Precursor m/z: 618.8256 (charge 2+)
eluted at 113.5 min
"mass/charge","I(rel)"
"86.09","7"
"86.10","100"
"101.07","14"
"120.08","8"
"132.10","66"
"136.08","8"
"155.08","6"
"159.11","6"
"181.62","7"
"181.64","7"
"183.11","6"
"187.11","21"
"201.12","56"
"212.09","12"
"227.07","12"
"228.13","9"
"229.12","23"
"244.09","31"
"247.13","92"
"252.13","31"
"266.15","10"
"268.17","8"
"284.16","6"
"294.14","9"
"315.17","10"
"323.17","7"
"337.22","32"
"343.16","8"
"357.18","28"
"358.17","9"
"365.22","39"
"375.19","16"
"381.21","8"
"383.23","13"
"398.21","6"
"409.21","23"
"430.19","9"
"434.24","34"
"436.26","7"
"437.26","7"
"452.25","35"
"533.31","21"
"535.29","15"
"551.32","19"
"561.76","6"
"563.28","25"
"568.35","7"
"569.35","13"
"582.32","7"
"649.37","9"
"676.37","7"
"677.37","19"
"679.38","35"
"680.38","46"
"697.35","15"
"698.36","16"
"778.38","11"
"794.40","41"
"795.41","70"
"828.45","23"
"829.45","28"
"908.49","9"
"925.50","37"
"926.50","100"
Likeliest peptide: [-17.0265]-QSLPPGLSVQDL (near certain)
Modified residues: cyclisation to pyroglutamate on the N-terminus
Molecular formula: C55H89N13O19
Calculated monoisotopic mass: 1235.6398 Da
Error: -2.5 ppm
Matched intensity: 46%
Cleavages seen: 7 of 11
Annotation: {"immonium L/I": 86.10, "immonium Q": 101.07, "y(1)": 132.10, "y(2)-H2O": 229.12, "y(2)": 247.13, "PPG internal": 252.13, "PGL internal": 268.17, "a(3)": 284.16, "b(3)-H2O": 294.14, "SVQ internal": 315.17, "VQD internal": 343.16, "y(3)-H2O": 357.18, "LPPG internal": 365.22, "y(3)": 375.19, "a(4)": 381.21, "b(4)": 409.21, "SVQD internal": 430.19, "PPGLS internal": 452.25, "a(6)": 535.29, "PPGLSV internal": 551.32, "b(6)": 563.28, "PGLSVQ internal": 582.32, "b(7)": 676.37, "y(8)": 828.45, "y(9)": 925.50}

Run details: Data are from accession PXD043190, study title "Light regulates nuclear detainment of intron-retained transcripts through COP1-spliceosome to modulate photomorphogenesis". Species sampled: Arabidopsis thaliana. The digest was prepared with trypsin. The mass spectrometer used was Orbitrap Fusion, with HCD as the fragmentation method.